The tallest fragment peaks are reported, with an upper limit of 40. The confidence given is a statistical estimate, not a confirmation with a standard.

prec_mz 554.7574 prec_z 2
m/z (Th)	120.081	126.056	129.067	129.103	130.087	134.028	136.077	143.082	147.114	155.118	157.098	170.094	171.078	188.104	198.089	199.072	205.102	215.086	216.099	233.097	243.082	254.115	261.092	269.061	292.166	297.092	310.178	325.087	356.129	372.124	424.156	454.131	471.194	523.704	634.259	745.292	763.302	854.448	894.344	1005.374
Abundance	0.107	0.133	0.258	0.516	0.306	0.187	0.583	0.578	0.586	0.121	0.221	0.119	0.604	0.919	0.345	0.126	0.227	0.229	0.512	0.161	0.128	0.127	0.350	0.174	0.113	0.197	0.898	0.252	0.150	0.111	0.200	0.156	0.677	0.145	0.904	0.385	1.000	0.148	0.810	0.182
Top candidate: EPM[Oxidation]VNLDM[Oxidation]K
How sure: toss-up
Neutral mass: 1107.500 Da
Marked peaks: y1 at 147.11 | y1-H2O at 129.10 | y1-NH3 at 130.09 | b3-H2O at 356.13

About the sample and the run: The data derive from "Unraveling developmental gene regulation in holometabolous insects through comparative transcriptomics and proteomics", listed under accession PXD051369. organism=Bombyx mori. Sample details: material: whole animal; time: egg, freshly laid (white); stage: egg. Digestion of the proteins employed trypsin. Which instrument and fragmentation? Orbitrap Exploris 480 and HCD.